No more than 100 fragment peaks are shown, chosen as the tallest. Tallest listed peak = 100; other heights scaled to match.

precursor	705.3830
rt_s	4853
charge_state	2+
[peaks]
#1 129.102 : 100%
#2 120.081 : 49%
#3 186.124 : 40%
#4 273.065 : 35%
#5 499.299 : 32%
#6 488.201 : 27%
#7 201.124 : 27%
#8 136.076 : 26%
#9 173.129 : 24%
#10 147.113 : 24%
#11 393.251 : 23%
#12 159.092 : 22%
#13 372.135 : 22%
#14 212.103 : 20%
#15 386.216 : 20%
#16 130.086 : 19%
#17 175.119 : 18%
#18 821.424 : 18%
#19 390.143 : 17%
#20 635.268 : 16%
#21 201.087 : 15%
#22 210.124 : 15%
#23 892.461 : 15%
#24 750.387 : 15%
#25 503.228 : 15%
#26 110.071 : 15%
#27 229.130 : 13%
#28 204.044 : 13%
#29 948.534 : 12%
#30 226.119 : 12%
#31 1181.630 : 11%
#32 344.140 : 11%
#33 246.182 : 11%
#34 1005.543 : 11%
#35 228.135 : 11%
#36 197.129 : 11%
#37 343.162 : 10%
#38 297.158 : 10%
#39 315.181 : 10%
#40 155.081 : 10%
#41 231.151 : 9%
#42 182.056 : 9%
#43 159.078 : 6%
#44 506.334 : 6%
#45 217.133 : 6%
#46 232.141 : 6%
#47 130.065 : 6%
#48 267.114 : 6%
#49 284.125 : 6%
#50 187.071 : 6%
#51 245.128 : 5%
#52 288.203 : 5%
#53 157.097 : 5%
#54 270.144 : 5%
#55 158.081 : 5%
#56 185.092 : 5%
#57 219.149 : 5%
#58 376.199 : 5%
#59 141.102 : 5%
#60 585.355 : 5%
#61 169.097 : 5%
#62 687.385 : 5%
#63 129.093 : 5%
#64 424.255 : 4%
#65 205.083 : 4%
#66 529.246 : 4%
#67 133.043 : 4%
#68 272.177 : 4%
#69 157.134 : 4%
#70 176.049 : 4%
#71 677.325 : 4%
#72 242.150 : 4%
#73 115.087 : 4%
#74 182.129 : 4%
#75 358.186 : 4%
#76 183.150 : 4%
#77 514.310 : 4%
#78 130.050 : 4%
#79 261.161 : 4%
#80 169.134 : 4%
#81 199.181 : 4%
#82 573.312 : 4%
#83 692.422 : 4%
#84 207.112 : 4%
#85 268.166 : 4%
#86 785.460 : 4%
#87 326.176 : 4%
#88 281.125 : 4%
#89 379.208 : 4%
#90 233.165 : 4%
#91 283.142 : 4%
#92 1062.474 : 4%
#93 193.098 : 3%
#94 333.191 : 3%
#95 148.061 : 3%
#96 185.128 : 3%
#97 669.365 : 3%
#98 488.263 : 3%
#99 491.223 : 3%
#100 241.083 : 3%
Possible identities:
- [+43.0058]-GKFDVQWIFVK (prob. 70%)
- GK[+43.0058]FDVQWIFVK (prob. 10%)
Neutral mass: 1408.751 Da
What each peak is, taking the likeliest candidate: {"120.081": "immonium F", "129.102": "y1-H2O", "130.086": "y1-NH3", "147.113": "y1", "159.092": "immonium W", "212.103": "b2-NH3", "229.130": "b2", "246.182": "y2", "358.186": "b3-H2O", "376.199": "b3", "393.251": "y3", "491.223": "b4", "506.334": "y4", "692.422": "y5", "1181.630": "y9"}

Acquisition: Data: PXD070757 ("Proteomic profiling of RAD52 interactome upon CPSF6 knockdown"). Sample origin: Homo sapiens. The study maps proteins that co-purify with FLAG-tagged RAD52 in HEK293T cells and asks how the interactome changes when CPSF6 is depleted by shRNA. RAD52-FLAG pulldowns from CPSF6-knockdown and control-shRNA cells are compared, with an empty-vector FLAG pulldown as background control. Sample conditions: strain: HEK293T; material: cells; genotype: control shRNA; extract: anti-FLAG immunoprecipitation. The digestion used trypsin. MS instrument: Q Exactive | fragmentation: HCD.